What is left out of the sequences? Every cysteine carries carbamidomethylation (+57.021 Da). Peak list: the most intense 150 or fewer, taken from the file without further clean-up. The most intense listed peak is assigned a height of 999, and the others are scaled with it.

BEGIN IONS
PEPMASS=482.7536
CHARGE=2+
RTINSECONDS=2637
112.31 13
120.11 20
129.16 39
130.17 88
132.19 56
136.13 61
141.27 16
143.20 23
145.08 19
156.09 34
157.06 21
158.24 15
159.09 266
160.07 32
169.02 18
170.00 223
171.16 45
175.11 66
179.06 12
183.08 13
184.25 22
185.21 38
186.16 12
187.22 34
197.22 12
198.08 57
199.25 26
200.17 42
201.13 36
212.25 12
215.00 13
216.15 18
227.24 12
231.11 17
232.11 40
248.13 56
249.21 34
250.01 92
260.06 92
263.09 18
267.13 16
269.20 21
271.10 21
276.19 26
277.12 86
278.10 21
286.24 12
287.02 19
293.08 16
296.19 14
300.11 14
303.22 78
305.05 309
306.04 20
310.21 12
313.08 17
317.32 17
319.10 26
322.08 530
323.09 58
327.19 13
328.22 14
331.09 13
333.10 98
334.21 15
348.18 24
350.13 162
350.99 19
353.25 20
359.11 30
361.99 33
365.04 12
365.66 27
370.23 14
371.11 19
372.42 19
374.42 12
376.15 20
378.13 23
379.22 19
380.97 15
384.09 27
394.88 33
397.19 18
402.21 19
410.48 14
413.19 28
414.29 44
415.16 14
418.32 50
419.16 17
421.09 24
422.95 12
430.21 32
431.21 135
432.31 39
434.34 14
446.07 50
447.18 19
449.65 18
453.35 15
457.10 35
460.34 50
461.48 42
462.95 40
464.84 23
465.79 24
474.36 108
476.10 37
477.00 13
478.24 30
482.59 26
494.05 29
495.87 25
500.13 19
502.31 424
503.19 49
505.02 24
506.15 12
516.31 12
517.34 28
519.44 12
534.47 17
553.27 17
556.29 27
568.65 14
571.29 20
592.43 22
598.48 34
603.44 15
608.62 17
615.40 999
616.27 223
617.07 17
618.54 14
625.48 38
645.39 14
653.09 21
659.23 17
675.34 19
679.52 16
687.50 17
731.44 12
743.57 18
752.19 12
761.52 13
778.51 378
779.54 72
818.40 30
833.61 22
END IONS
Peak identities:
mz,ion
136.13,Imm-Y
175.11,y1
232.11,y2
303.22,y3
322.08,a2
350.13,b2
350.99,b2 iso1
431.21,y4
432.31,y4 iso1
502.31,y5
503.19,y5 iso1
615.40,y6
616.27,y6 iso1
778.51,y7
779.54,y7 iso1
Peptide call: WYLAQAGR
How sure: 99%
Calculated mass: 963.4926 Da | Error: -0.0 ppm | Residues whose order the peaks leave open: none

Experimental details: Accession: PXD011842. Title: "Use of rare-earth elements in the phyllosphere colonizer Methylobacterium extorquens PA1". Origin (species): Methylorubrum extorquens PA1. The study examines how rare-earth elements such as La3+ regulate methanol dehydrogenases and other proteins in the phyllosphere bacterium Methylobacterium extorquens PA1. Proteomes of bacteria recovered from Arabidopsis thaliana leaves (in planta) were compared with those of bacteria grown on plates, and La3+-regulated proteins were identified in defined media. enzyme=trypsin. Measured on Orbitrap Fusion (HCD). Low-resolution MS/MS; allow 0.5 m/z on fragment masses.